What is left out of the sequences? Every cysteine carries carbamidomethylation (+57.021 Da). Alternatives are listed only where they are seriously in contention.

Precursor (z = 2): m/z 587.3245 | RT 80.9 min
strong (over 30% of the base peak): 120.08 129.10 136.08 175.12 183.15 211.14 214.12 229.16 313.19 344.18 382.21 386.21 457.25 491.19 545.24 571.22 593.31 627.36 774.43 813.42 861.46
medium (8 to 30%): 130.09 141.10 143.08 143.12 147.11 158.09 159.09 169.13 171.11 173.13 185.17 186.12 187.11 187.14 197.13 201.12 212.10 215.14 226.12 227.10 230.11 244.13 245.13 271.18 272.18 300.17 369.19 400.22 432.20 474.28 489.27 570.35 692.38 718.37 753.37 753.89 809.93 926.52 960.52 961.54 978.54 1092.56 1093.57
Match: [Carbamyl]-GIVSFGIAPNR [90%]
Modifications: carbamylation on the N-terminus | Error: +3.6 ppm | Intensity explained: 37% | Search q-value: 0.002 | Measured neutral mass: 1172.634 Da
Explained peaks:
120.08: imm F
158.09: y1-NH3
175.12: y1
186.12: a2
214.12: b2
313.19: b3
369.19: y3-NH3
382.21: b4-H2O
386.21: y3
400.22: b4
457.25: y4
627.36: y6
774.43: y7
861.46: y8
960.52: y9

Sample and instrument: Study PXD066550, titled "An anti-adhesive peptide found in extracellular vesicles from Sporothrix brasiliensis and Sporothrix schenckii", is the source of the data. The sample was sourced from Sporothrix sp. The proteins had been digested by trypsin. How were the spectra acquired? On Orbitrap Exploris 480, using HCD.